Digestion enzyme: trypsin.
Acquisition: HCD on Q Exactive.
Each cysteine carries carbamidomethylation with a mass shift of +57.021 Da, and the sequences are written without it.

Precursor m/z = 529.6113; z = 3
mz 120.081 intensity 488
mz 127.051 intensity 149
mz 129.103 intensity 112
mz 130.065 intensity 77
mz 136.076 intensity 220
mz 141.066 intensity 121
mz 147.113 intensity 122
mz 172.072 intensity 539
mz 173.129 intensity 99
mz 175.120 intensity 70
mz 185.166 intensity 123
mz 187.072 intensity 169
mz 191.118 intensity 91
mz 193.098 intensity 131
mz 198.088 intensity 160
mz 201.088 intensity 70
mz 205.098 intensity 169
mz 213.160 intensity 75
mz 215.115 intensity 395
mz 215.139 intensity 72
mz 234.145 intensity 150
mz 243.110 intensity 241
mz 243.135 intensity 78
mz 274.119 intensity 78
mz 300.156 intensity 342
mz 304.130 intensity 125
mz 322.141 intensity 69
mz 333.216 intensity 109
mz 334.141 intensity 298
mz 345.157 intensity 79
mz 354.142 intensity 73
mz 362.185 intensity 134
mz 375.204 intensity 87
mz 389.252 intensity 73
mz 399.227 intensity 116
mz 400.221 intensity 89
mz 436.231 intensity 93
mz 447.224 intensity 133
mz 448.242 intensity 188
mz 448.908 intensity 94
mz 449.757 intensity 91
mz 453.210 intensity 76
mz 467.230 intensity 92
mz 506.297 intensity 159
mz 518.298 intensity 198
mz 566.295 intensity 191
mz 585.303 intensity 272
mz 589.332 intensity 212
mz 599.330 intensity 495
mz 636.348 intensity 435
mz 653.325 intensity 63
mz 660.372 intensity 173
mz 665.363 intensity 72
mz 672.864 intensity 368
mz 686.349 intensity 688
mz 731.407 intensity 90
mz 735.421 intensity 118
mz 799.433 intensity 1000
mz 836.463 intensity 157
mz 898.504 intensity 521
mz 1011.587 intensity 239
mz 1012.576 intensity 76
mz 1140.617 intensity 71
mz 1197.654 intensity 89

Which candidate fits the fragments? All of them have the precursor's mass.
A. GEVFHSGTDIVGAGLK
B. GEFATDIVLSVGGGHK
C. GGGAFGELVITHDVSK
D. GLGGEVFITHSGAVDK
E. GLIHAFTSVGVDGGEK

The peptide is GGGAFGELVITHDVSK (C). Series b and y, matched ions: 2 for A, 3 for B, 17 for C, 1 for D and 1 for E.

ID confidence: 99%
Marked peaks:
147.113: y1+ +K
234.145: y2+ +S
333.216: y3+ +V
448.242: y4+ +D
585.303: y5+ +H
686.349: y6+ +T
799.433: y7+ +I
400.221: y7++
898.504: y8+ +V
449.757: y8++
1011.587: y9+ +L
506.297: y9++
1197.654: y11+ +GE
599.330: y11++
672.864: y12++ +F
172.072: b3+ +GGG
243.110: b4+ +A
129.103: y1-H2O+
215.115: a4+
185.166: int LV-CO
187.072: int GE
205.098: int FG
213.160: int LV
215.139: int IT
243.135: int EL
300.156: int GEL
334.141: int FGE
354.142: int THD
399.227: int GELV
447.224: int FGEL
453.210: int THDV
467.230: int ITHD
120.081: imm F